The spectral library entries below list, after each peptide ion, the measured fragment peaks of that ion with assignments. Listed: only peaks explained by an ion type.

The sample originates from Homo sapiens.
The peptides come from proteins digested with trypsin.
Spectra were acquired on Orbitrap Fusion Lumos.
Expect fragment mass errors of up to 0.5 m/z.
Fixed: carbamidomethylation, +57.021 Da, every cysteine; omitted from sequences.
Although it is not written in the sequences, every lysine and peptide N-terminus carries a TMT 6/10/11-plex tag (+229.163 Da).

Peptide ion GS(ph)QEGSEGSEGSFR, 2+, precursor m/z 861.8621
287.31 5 b1
356.11 12 b2-H3PO4
466.29 50 y4
484.25 10 b3-H3PO4
595.21 4 y5
613.30 19 b4-H3PO4
635.43 5 y12++
670.35 6 b5-H3PO4
711.37 19 b4
739.33 44 y7
740.17 9 y7 iso1
768.36 14 b5
852.95 100 parent-H2O++
886.37 20 b7-H3PO4
943.49 7 b8-H3PO4
955.46 5 y9
966.38 8 b7-H2O
984.44 8 b7
994.49 8 y10-H2O
1012.38 39 y10
1041.34 6 b8
1159.48 21 b10-H3PO4
1216.65 5 b11-H3PO4
1269.49 15 y12
1303.62 6 b12-H3PO4
1338.61 10 y13-H3PO4
Reliability: 0.99

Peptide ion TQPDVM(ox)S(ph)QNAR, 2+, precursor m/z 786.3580
331.40 10 b1
441.46 6 b2-H2O
459.45 45 b2
488.35 18 y4
557.50 9 y5-H3PO4
671.46 100 b4
770.51 15 b5
777.47 82 parent-H2O++
803.45 43 y7-H3PO4
901.41 20 y7
986.58 16 b7-H3PO4
1015.45 23 y9-H3PO4
1113.47 18 y9
Reliability: 0.99

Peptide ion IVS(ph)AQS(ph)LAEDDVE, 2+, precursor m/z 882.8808
442.27 40 b2
459.14 20 y4-H2O
477.28 11 y4
582.49 6 b4-H3PO4
606.25 27 y5
659.30 7 y6-H2O
677.21 42 y6
680.32 5 b4
711.01 92 b11-H3PO4++
808.36 29 b5
990.56 100 b7-H3PO4
991.48 4 b7-H3PO4 iso1
1061.50 9 b8-H3PO4
1088.47 21 b7
1159.53 86 b8
1288.51 39 b9
1323.46 6 y11
1324.52 3 y12-H3PO4
1518.51 36 b11
1519.81 4 b12-H3PO4
Reliability: 0.99

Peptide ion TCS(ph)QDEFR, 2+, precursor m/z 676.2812
305.22 4 y2-NH3
322.19 60 y2
331.20 8 b1
433.33 7 y3-H2O
451.27 50 y3
463.29 3 a2
491.24 6 b2
560.29 17 b3-H3PO4
667.40 100 parent-H2O++
694.35 12 y5
763.26 5 y6-H3PO4
803.39 35 b5-H3PO4
804.29 2 b5-H3PO4 iso1
901.42 15 b5
923.35 3 y7-H3PO4
932.53 39 b6-H3PO4
1030.36 14 b6
1079.50 7 b7-H3PO4
Reliability: 0.99